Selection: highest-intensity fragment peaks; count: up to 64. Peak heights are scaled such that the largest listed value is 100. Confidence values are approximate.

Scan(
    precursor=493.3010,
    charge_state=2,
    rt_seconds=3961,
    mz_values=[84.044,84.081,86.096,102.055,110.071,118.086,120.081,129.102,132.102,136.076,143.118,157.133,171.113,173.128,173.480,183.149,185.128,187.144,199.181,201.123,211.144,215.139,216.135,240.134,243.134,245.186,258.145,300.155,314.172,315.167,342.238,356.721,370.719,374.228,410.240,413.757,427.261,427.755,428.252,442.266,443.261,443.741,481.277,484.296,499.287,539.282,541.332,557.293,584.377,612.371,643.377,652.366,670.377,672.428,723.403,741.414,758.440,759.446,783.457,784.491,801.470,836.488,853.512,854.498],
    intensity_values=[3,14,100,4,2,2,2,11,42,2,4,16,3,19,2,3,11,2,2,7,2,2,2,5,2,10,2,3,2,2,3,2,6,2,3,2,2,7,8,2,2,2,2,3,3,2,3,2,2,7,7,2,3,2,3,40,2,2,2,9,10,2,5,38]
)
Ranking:
#1 ALEKGIEIL, very strong, 99%
Elemental formula: C45H80N10O14
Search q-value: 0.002
Protein's organism: Homo sapiens
Observed mass: 984.587 Da
Stretches of unproven order: A1-L2
Ions assigned:
- 84.044: imm E-H2O
- 84.081: imm K-NH3
- 86.096: imm L/I
- 102.055: imm E
- 132.102: y1
- 143.118: internal GI-CO
- 157.133: a2
- 171.113: internal GI
- 185.128: b2
- 215.139: internal LE-CO
- 240.134: internal EK-H2O
- 243.134: internal LE
- 245.186: y2
- 258.145: internal EK
- 300.155: internal GIE
- 314.172: b3
- 315.167: internal EKG
- 374.228: y3
- 427.755: b8++
- 428.252: internal LEKG
- 442.266: b4
- 481.277: b5-H2O
- 484.296: precursor-H2O++
- 499.287: b5
- 584.377: a6
- 612.371: b6
- 672.428: y6
- 723.403: b7-H2O
- 741.414: b7
- 783.457: y7-H2O
- 801.470: y7
- 836.488: b8-H2O
- 854.498: b8

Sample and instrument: Material from Homo sapiens was analysed. The spectra come from peptides that were not subjected to protease digestion. Precursors were fragmented using HCD; instrument: Orbitrap Fusion.